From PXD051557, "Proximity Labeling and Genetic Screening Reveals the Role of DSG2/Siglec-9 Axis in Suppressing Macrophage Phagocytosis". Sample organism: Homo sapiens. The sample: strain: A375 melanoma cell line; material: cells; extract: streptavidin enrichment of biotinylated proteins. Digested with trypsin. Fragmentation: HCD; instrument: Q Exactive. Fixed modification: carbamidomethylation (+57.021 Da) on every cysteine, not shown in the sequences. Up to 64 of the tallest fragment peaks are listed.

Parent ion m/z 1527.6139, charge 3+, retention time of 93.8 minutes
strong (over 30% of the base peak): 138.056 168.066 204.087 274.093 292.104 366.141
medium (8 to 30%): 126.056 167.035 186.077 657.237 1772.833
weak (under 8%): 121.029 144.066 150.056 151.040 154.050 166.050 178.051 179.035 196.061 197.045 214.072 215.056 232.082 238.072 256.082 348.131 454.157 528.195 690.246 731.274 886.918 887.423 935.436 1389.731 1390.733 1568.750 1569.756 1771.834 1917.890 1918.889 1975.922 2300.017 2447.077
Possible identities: none found